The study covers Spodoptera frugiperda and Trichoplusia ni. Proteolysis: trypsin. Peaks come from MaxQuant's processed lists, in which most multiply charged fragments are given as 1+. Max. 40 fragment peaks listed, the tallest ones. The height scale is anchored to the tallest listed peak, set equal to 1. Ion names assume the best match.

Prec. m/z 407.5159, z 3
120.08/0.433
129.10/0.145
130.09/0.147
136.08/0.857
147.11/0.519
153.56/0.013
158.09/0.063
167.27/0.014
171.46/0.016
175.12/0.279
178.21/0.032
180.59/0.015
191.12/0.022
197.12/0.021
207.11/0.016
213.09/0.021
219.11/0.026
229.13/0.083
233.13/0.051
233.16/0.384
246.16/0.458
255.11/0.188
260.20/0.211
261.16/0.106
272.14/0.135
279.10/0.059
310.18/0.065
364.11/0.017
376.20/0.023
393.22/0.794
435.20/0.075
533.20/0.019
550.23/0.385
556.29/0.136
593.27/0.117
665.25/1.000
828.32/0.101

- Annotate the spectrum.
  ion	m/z
y1	175.12
y2	246.16
y3	393.22
y3^2+	197.12
y4	556.29
b2	272.14
b3	435.20
b4	550.23
b5	665.25
b6	828.32
y1-NH3	158.09
y2-NH3	229.13
y3-NH3	376.20
b2-NH3	255.11
b4-NH3	533.20
internal FA-CO	191.12
internal FA	219.11
internal YD	279.10
imm F	120.08
imm Y	136.08

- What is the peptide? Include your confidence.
  DRYDDYFAR (prob. 99%)

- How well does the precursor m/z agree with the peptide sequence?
  The calculated m/z equals 407.5159; accordingly, the error equals +0.1 ppm.

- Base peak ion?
  m/z 665.25 is b5: the first 5 residues (DRYDD), charge 1+.

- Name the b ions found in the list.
  b2, b3, b4, b5 and b6.

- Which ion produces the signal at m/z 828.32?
  m/z 828.32, ion b6, the first 6 residues (DRYDDY), charge 1+.